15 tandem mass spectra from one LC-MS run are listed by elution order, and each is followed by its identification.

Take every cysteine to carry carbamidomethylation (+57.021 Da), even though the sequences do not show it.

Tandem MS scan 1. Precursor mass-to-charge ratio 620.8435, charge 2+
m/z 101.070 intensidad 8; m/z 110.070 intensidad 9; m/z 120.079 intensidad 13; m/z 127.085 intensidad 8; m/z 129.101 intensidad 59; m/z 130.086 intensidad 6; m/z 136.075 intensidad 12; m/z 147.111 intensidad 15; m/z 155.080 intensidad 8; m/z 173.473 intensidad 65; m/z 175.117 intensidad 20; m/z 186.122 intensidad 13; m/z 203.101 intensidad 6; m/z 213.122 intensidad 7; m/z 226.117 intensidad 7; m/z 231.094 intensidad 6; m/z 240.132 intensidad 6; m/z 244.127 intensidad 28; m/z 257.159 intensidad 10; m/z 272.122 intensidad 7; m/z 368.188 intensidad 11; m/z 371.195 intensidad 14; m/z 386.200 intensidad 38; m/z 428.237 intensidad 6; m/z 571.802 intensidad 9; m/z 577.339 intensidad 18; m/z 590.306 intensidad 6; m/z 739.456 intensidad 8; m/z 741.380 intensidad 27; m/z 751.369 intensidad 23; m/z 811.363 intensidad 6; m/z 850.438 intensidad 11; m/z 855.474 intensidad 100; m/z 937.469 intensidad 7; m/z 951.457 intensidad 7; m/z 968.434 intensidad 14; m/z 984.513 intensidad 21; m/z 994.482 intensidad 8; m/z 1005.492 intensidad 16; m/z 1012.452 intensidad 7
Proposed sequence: AGKEPGLQVWR (confidence 0.90)
Elemental formula: C56H89N17O15 | Bonds covered: 3 of 10
Peak identities: 175.117 y1 | 855.474 y7 | 428.237 y7++ | 984.513 y8 | 257.159 b3 | 386.200 b4 | 240.132 b3-NH3 | 368.188 b4-H2O | 101.070 a2
Apparently also in the isolation window: SGTGSVSFENVR/2 at m/z 620.30, with 751.369 y6 | 850.438 y7 | 937.469 y8 | 994.482 y9

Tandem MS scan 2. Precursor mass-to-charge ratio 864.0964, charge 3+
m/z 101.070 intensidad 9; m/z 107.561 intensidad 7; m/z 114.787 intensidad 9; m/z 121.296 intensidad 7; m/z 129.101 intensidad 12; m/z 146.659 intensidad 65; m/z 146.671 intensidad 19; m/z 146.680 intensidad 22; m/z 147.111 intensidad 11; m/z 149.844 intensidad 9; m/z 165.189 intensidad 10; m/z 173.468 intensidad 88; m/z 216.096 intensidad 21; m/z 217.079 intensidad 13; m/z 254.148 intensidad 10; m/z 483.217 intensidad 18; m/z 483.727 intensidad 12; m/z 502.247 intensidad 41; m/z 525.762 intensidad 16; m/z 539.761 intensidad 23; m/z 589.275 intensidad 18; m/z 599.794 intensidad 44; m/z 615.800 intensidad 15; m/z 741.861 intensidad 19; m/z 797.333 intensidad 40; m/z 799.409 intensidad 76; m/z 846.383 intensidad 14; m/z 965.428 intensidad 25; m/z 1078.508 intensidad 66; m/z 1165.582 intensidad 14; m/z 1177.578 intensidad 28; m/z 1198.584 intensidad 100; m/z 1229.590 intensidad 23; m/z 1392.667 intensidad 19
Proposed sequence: TDEVSHQPALVSQPSSQPLSPEEK (confidence 0.90)
Elemental formula: C110H176N30O42 | Bonds covered: 10 of 23
Peak identities: 147.111 y1 | 502.247 y4 | 589.275 y5 | 799.409 y7 | 1198.584 y11 | 599.794 y11++ | 217.079 b2 | 797.333 b7 | 965.428 b9 | 483.217 b9++ | 1078.508 b10 | 539.761 b10++ | 1177.578 b11 | 1392.667 b13 | 129.101 y1-H2O | 216.096 SQ internal | 101.070 imm(Q)

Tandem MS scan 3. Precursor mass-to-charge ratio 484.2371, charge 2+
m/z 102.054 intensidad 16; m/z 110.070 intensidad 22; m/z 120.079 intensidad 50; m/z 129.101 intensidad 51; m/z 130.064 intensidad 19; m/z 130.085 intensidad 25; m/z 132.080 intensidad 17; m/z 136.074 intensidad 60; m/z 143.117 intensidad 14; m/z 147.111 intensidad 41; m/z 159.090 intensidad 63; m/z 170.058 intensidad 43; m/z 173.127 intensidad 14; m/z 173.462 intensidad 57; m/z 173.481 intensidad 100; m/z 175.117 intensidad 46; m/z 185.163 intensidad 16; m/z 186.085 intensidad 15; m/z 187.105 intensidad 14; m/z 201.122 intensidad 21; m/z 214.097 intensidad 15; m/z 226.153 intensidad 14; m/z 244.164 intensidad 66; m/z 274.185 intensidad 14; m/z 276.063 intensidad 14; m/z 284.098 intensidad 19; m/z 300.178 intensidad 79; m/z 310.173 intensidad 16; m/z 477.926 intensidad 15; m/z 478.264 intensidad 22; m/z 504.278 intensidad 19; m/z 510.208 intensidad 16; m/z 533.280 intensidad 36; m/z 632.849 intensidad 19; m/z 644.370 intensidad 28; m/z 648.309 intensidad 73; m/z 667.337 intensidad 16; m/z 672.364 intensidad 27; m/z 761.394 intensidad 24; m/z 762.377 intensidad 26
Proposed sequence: WNYPYPK (confidence 0.95)
Elemental formula: C49H62N10O11 | Bonds covered: 4 of 6
Peak identities: 147.111 y1 | 244.164 y2 | 504.278 y4 | 667.337 y5 | 129.101 y1-H2O | 130.085 y1-NH3 | 226.153 y2-H2O | 284.098 b2-NH3 | 136.074 imm(Y) | 159.090 imm(W)

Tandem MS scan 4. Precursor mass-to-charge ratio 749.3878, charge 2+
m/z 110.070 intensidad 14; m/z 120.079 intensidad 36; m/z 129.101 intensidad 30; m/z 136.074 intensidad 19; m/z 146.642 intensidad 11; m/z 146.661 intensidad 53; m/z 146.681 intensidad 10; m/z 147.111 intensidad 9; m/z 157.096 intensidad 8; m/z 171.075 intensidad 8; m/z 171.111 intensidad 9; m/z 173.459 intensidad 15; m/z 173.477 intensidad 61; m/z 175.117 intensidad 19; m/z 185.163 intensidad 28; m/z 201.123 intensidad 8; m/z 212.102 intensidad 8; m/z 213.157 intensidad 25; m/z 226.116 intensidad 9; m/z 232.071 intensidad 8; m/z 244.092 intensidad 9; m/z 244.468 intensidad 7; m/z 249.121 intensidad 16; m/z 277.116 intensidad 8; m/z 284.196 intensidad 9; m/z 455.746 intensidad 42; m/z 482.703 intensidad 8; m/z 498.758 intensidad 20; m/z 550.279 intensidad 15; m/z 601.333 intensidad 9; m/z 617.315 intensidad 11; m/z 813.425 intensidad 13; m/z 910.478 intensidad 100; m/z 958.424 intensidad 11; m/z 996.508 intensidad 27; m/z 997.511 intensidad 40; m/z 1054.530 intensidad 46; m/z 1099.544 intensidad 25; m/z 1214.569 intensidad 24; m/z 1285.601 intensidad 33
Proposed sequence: LVACGSPPVQQWR (confidence 0.99)
Elemental formula: C66H104N20O18S | Bonds covered: 8 of 12
Peak identities: 175.117 y1 | 617.315 y4 | 813.425 y6 | 910.478 y7 | 455.746 y7++ | 997.511 y8 | 1054.530 y9 | 1214.569 y10 | 1285.601 y11 | 213.157 b2 | 284.196 b3 | 185.163 a2 | 171.111 VA internal | 232.071 AC internal

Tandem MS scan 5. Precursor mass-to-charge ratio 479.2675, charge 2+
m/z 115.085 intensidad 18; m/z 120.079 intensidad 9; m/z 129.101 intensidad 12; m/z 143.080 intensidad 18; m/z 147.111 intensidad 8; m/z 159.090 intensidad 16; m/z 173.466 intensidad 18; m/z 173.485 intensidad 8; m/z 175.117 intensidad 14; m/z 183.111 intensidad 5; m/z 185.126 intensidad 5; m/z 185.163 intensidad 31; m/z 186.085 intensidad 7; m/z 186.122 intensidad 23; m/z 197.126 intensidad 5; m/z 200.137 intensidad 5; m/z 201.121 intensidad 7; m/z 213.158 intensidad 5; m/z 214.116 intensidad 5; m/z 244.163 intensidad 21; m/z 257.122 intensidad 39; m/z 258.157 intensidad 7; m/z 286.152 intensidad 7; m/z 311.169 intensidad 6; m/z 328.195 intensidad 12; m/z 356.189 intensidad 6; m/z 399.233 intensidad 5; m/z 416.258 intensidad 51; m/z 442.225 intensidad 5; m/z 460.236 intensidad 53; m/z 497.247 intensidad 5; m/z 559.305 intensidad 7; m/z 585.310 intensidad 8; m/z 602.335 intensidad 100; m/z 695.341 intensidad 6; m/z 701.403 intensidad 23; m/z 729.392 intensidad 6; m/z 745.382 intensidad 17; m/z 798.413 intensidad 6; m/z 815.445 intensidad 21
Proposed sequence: AANVWGALR (confidence 0.99)
Elemental formula: C43H68N14O11 | Bonds covered: 5 of 8
Peak identities: 175.117 y1 | 416.258 y4 | 602.335 y5 | 701.403 y6 | 815.445 y7 | 143.080 b2 | 257.122 b3 | 356.189 b4 | 399.233 y4-NH3 | 585.310 y5-NH3 | 798.413 y7-NH3 | 115.085 a2 | 328.195 a4 | 185.126 AL internal | 186.085 AN internal | 186.122 NV-CO internal | 214.116 NV internal | 258.157 VW-CO internal | 286.152 VW internal | 159.090 imm(W)

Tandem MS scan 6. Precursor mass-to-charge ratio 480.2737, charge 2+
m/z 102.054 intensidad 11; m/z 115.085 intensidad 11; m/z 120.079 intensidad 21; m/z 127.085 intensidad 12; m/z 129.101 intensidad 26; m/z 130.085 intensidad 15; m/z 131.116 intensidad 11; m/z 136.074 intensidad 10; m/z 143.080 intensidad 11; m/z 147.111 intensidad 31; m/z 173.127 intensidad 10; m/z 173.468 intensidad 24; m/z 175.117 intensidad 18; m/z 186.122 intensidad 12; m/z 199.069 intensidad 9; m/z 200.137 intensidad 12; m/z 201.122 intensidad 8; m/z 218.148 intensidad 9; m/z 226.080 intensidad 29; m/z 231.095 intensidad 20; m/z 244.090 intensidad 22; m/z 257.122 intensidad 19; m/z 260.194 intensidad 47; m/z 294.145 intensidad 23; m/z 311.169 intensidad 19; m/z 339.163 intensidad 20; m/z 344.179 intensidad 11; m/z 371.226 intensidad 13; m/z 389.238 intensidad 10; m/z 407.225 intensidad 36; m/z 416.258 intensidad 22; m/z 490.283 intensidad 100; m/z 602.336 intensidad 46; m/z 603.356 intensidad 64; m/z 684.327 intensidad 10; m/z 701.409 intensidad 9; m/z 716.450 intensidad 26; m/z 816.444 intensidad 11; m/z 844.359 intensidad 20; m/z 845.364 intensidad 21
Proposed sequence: ENLITELK (confidence 0.99)
Elemental formula: C42H74N10O15 | Bonds covered: 5 of 7
Peak identities: 147.111 y1 | 260.194 y2 | 389.238 y3 | 490.283 y4 | 716.450 y6 | 244.090 b2 | 129.101 y1-H2O | 130.085 y1-NH3 | 371.226 y3-H2O | 226.080 b2-H2O | 339.163 b3-H2O | 102.054 a1 | 344.179 ITE internal

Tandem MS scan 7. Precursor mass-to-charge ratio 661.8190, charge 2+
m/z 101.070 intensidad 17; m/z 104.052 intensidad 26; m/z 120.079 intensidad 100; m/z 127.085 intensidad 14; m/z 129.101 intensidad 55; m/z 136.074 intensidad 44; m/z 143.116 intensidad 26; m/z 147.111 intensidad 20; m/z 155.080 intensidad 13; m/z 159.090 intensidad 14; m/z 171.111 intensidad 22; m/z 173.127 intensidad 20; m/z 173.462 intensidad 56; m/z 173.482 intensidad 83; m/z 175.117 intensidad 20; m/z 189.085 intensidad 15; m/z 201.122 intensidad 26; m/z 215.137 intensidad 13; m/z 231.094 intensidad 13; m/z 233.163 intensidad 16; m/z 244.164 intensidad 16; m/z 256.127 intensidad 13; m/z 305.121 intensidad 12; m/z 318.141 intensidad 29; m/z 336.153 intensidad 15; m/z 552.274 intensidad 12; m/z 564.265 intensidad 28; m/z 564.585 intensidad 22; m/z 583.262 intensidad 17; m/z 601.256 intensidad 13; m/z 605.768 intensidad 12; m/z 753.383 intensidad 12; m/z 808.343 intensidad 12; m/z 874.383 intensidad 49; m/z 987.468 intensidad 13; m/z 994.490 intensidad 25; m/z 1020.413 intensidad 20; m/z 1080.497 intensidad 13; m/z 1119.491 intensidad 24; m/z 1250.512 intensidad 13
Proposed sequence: TSFLYQYTDGK (confidence 0.99)
Elemental formula: C61H87N13O20 | Bonds covered: 6 of 10
Peak identities: 147.111 y1 | 583.262 y5 | 874.383 y7 | 987.468 y8 | 189.085 b2 | 336.153 b3 | 1119.491 b9 | 129.101 y1-H2O | 318.141 b3-H2O | 552.274 FLYQ internal | 101.070 imm(Q) | 120.079 imm(F) | 136.074 imm(Y)

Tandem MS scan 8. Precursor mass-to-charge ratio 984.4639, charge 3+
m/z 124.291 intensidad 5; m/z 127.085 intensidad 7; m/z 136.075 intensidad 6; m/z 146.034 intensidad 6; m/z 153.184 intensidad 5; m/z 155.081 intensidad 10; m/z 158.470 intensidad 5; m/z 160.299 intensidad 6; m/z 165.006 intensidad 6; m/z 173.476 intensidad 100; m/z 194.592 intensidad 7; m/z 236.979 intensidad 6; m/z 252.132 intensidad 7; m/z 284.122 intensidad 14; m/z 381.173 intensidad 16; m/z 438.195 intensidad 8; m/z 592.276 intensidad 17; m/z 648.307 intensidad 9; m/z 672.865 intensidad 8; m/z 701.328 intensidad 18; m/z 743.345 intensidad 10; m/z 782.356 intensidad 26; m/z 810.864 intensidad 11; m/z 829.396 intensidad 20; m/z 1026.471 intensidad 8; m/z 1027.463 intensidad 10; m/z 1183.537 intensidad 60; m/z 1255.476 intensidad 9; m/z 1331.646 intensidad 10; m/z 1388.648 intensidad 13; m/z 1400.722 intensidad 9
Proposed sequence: GPPGPPGSPGPQGFTGPPGEPGEAGAPGAM[+15.9949]GPR (confidence 0.90)
Elemental formula: C128H191N37O42S | Bonds covered: 9 of 32
Peak identities: 701.328 y7 | 829.396 y9 | 1183.537 y13 | 592.276 y13++ | 782.356 y17++ | 810.864 y18++ | 1027.463 y22++ | 155.081 b2 | 252.132 b3 | 1026.471 b12 | 1331.646 b15 | 1388.648 b16 | 127.085 a2 | 284.122 PGE internal | 381.173 PPGE internal | 438.195 PGEPG internal

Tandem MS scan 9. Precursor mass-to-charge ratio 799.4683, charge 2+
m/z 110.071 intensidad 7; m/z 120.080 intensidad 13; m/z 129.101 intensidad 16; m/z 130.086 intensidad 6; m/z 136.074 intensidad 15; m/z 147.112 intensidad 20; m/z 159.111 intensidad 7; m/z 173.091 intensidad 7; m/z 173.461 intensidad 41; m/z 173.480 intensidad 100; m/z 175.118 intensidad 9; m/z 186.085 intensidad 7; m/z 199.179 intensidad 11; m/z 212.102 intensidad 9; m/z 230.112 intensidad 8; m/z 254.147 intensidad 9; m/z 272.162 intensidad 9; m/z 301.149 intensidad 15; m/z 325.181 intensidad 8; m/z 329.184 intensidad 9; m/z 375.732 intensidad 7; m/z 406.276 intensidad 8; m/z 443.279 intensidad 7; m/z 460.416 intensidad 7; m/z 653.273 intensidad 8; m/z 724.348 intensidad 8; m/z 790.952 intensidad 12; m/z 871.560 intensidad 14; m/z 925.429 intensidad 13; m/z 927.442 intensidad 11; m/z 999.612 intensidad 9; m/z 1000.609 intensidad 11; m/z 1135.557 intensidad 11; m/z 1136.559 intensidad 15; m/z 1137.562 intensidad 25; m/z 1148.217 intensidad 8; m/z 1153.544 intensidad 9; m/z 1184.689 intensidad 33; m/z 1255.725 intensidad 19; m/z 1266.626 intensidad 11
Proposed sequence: IGTAAGQQGLTQVLLK (confidence 0.90)
Elemental formula: C70H124N20O22 | Bonds covered: 6 of 15
Peak identities: 147.112 y1 | 871.560 y8 | 999.612 y9 | 1184.689 y11 | 1255.725 y12 | 272.162 b3 | 129.101 y1-H2O | 130.086 y1-NH3 | 254.147 b3-H2O | 325.181 b4-H2O | 790.952 p-NH3++ | 212.102 GTA-H2O internal | 230.112 GTA internal | 301.149 GTAA internal | 1000.609 y9 13C

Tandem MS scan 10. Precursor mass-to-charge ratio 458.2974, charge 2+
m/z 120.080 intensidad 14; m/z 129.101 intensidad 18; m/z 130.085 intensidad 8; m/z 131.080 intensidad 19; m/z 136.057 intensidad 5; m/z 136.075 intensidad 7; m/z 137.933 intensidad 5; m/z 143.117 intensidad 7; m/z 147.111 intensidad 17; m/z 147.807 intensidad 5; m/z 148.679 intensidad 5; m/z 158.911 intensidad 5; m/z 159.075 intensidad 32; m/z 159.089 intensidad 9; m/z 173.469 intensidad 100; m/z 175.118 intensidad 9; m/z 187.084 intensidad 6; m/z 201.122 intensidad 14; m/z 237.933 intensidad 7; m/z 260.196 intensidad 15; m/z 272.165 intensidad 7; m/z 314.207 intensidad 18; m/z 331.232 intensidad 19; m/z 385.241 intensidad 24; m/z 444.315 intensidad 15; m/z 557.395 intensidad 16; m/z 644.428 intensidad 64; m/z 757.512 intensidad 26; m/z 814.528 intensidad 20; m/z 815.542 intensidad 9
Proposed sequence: TGLSLLALK (confidence 0.99)
Elemental formula: C42H78N10O12 | Bonds covered: 8 of 8
Peak identities: 147.111 y1 | 260.196 y2 | 331.232 y3 | 444.315 y4 | 557.395 y5 | 644.428 y6 | 757.512 y7 | 814.528 y8 | 159.075 b2 | 129.101 y1-H2O | 130.085 y1-NH3 | 314.207 y3-NH3 | 131.080 a2 | 201.122 LS internal | 385.241 SLLA internal

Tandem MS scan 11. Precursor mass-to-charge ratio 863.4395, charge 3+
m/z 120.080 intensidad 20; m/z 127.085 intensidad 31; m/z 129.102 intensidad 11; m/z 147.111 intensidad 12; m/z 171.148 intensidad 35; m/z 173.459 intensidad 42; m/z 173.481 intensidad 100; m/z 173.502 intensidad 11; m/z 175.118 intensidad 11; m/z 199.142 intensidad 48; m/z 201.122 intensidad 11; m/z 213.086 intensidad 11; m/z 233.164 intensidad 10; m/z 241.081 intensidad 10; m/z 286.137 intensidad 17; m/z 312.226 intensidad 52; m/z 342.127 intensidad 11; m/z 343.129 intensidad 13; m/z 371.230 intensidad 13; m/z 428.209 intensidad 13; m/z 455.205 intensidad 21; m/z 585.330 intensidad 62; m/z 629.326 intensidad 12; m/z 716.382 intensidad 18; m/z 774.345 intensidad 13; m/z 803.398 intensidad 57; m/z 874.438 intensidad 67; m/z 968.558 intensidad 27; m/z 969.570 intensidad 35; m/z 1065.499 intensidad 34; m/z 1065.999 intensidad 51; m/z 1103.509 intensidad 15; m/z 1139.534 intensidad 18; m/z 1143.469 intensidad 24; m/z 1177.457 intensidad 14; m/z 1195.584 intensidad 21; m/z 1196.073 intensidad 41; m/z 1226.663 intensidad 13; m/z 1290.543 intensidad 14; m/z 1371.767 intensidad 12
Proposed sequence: VVLFPDRQEVTSDDLASMPDVVR (confidence 0.90)
Elemental formula: C112H182N30O38S | Bonds covered: 7 of 22
Peak identities: 175.118 y1 | 585.330 y5 | 803.398 y7 | 874.438 y8 | 1065.499 y19++ | 1195.584 y21++ | 199.142 b2 | 312.226 b3 | 171.148 a2 | 201.122 VT internal | 213.086 PD internal | 120.080 imm(F) | 1065.999 y19++ 13C

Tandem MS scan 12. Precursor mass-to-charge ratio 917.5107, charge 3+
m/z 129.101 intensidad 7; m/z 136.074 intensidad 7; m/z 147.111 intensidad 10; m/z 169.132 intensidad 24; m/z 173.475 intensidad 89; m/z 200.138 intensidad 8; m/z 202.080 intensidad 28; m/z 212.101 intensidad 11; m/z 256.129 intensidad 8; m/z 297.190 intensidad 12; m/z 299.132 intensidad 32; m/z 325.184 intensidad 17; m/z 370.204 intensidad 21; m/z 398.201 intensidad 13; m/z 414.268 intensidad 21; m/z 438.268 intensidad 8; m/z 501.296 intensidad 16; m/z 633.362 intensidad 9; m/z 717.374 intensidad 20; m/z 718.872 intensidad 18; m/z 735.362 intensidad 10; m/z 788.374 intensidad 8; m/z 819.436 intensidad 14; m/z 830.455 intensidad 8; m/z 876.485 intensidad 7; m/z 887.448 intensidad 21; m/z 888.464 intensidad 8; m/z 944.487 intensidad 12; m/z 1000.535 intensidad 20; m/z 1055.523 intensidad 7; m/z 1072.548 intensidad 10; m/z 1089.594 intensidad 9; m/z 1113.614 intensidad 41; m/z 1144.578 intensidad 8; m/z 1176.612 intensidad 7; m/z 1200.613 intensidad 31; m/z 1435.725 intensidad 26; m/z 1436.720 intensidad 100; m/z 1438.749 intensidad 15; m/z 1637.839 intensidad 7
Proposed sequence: KQGPYDVVLLPGGLLGAQNLSESPAVK (confidence 0.90)
Elemental formula: C124H204N32O38 | Bonds covered: 12 of 26
Peak identities: 147.111 y1 | 414.268 y4 | 501.296 y5 | 717.374 y7 | 830.455 y8 | 944.487 y9 | 1072.548 y10 | 1200.613 y12 | 1637.839 y17 | 819.436 y17++ | 788.374 b7 | 887.448 b8 | 1000.535 b9 | 1113.614 b10 | 129.101 y1-H2O | 1055.523 y10-NH3 | 212.101 PGG internal | 256.129 SPA internal | 325.184 LPGG internal | 370.204 LGAQ internal | 438.268 PGGLL internal | 136.074 imm(Y)

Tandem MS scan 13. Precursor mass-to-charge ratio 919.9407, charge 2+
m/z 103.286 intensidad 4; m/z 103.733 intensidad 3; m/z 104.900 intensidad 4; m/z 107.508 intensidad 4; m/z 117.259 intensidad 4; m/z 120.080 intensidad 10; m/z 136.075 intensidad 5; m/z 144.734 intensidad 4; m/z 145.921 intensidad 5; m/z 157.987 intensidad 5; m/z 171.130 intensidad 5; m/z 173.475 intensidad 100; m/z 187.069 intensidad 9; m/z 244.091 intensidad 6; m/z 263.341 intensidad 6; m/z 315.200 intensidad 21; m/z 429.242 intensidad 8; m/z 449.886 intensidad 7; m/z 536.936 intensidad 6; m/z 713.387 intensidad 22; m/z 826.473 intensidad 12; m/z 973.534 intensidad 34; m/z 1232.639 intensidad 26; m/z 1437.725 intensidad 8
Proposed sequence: TDGEGFCVFLGNLNPAK (confidence 0.90)
Elemental formula: C81H123N21O26S | Bonds covered: 6 of 16
Peak identities: 315.200 y3 | 429.242 y4 | 713.387 y7 | 826.473 y8 | 973.534 y9 | 1232.639 y11 | 187.069 GE internal | 244.091 GEG internal | 120.080 imm(F)

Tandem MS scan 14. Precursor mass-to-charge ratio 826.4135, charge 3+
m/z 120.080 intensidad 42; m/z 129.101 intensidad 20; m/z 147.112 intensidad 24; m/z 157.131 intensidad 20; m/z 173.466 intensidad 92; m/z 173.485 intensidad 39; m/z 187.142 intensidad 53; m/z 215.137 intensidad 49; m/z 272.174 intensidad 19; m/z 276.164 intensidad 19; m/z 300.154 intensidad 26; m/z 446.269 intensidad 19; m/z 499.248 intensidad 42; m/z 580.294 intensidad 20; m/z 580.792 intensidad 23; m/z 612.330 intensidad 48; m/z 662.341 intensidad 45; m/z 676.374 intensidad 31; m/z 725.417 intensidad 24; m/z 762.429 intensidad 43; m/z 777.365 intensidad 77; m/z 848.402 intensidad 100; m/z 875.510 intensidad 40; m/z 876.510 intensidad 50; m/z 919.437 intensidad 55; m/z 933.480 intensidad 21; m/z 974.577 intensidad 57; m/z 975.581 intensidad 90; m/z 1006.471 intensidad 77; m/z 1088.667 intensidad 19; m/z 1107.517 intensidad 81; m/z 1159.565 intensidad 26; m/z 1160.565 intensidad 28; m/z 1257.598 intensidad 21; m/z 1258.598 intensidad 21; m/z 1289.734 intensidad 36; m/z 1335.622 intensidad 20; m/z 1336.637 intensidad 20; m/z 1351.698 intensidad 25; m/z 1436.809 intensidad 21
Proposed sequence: ALDAGALLGCSIDITSAADSEAVTR (confidence 0.99)
Elemental formula: C102H173N29O40S | Bonds covered: 14 of 24
Peak identities: 276.164 y2 | 446.269 y4 | 662.341 y6 | 777.365 y7 | 848.402 y8 | 919.437 y9 | 1006.471 y10 | 1107.517 y11 | 1335.622 y13 | 300.154 b3 | 499.248 b6 | 612.330 b7 | 725.417 b8 | 1257.598 b13 | 157.131 a2 | 187.142 IT-CO internal | 215.137 IT internal | 1258.598 b13 13C

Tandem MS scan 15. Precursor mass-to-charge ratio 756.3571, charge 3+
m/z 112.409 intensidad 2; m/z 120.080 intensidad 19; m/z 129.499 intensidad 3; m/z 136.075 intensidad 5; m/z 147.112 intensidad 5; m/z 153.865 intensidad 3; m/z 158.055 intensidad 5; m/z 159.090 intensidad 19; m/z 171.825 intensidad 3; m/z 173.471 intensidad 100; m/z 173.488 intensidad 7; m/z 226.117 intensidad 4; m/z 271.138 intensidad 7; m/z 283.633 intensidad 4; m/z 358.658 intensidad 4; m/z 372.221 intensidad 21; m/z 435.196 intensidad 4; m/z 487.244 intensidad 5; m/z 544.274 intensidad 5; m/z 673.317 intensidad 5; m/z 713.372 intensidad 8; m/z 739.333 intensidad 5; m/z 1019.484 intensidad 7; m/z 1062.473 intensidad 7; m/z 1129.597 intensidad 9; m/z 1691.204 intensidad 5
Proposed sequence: QGFEPPTFTGWFQAWDPQK (confidence 0.90)
Elemental formula: C109H143N25O29 | Bonds covered: 5 of 18
Peak identities: 147.112 y1 | 372.221 y3 | 487.244 y4 | 1019.484 y8 | 1062.473 b10 | 673.317 y11-H2O++ | 739.333 b7-H2O | 544.274 PPTFT internal | 120.080 imm(F) | 159.090 imm(W)

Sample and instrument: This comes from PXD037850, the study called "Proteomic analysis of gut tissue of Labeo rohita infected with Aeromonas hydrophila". The sample derives from Labeo rohita. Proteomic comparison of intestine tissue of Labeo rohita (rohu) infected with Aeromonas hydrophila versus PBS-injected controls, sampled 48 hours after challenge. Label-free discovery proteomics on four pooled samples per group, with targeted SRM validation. Experimental condition: material: intestine tissue; treatment: vehicle (PBS injection); time: 48 hours post infection. The proteins underwent trypsin digestion. Spectra from Orbitrap Fusion, fragmentation method HCD.